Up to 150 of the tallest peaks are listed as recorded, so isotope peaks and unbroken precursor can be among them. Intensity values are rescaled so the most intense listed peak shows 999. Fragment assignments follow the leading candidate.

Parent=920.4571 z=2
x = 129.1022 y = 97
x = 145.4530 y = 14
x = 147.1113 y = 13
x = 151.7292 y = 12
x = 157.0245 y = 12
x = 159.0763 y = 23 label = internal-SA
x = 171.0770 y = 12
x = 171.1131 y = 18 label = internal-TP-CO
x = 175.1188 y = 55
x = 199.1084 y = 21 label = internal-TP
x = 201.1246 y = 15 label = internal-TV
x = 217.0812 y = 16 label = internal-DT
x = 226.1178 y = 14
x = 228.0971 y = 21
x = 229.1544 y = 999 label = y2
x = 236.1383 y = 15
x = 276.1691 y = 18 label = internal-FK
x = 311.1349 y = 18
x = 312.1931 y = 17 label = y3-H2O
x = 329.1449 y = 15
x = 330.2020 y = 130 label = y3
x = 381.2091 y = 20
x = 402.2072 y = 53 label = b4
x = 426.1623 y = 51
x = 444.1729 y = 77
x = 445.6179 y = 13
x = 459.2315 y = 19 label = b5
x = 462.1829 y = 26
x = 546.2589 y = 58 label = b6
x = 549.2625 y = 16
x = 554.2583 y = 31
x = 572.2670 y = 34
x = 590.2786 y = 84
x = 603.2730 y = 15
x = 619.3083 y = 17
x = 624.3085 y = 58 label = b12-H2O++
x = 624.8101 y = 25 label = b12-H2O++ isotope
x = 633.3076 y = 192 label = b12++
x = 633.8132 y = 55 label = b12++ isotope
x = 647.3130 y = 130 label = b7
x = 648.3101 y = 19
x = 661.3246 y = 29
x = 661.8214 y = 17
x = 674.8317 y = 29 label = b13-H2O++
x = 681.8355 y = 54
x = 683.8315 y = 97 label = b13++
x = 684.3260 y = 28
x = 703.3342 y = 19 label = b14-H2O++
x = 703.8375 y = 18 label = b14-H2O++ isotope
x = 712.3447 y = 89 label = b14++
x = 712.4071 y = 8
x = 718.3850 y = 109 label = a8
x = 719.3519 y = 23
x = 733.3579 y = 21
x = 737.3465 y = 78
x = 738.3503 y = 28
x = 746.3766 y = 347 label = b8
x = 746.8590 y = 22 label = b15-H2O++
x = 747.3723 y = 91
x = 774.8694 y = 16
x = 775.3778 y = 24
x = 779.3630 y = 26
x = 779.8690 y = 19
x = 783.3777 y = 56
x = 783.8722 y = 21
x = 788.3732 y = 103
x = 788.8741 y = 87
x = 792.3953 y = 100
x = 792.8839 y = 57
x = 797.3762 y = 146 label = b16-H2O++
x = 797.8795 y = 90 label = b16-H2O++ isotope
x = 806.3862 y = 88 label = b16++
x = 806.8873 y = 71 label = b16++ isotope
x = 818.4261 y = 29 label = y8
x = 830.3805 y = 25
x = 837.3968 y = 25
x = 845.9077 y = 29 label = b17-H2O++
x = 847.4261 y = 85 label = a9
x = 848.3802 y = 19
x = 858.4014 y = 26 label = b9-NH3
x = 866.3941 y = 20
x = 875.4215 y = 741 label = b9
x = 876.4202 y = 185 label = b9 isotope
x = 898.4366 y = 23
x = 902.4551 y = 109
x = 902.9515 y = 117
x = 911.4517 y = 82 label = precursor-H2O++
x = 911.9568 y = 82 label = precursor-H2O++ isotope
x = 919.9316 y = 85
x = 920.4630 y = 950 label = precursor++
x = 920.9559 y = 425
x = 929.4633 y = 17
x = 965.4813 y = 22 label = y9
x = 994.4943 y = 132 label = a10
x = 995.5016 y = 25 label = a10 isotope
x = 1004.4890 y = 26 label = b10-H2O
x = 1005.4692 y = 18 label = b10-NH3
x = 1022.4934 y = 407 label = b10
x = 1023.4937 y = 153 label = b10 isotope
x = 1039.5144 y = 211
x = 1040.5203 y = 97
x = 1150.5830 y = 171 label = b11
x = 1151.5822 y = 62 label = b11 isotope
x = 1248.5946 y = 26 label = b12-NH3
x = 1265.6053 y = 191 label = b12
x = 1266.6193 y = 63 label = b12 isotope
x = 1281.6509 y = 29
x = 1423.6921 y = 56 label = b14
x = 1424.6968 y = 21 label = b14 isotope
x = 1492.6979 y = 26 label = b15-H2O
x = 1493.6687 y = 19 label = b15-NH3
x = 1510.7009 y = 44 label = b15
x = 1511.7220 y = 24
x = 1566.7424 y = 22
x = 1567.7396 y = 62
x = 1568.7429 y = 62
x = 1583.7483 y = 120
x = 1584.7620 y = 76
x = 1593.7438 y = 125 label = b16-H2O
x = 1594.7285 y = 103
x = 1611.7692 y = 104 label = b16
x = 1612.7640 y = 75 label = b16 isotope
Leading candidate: RSASGSTVEFKDTGSTPI
Posterior probability: 99%
Modified residues: none | Formula: C77H126N22O30 | Theoretical neutral mass: 1838.9010 Da | Error: -0.7 ppm | Matched intensity: 68% | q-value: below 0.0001 | Protein: Iron starvation induced protein (ISIP2A, B7FYL2) | Protein's organism: Phaeodactylum tricornutum | Measured neutral mass: 1838.900 Da

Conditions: The sample analysed here came from Phaeodactylum tricornutum. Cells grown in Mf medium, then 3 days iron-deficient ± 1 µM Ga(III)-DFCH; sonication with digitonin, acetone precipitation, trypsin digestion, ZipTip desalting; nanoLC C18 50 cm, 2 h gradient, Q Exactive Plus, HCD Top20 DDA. Sample details: material: cells. The enzyme used for digestion was trypsin. Spectrometer: Q Exactive Plus.